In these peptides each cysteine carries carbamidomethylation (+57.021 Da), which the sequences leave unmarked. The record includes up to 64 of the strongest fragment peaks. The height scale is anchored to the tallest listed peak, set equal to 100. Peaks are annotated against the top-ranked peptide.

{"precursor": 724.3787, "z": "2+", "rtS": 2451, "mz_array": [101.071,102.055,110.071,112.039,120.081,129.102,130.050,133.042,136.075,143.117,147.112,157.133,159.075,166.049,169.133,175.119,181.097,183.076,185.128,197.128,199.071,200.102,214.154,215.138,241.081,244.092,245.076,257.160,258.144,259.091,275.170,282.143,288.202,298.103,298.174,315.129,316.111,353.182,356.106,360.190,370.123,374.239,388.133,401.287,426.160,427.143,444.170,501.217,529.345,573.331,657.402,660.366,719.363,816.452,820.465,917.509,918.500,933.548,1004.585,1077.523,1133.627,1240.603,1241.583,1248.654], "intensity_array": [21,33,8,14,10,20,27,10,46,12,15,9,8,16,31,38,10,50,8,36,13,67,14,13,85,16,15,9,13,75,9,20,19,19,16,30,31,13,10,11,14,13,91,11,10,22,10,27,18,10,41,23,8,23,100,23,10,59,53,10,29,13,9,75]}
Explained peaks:
y_1 +R: 175.12
y_2 +L: 288.20
y_3 +L: 401.29
y_4 +Q: 529.35
y_5 +Q: 657.40
y_6 +Y: 820.47
y_7 +L: 933.55
y_8 +A: 1004.59
y_9 +E: 1133.63
y_10 +D: 1248.65
b_2 +AQ: 200.10
b_3 +D: 315.13
b_4 +E: 444.17
b_2-NH3: 183.08
b_3-NH3: 298.10
b_4-H2O: 426.16
b_4-NH3: 427.14
int. AL-CO: 157.13
int. AL: 185.13
int. QD: 244.09
int. DE: 245.08
int. DEA: 316.11
Q immonium: 101.07
E immonium: 102.06
Y immonium: 136.08
What it could be:
1. AQDEALYQQLLR (very high)
PTMs: none; Chemical formula: C63H102N18O21; Precursor error: -2.7 ppm; Organism: Homo sapiens

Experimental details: The sample analysed here came from Homo sapiens. Experimental condition: run type: fraction series; strain: HCCLM3; material: cells; health: hepatocellular carcinoma; method: Q Exactive, data-dependent LC-MS/MS. Precursor fragmentation: HCD.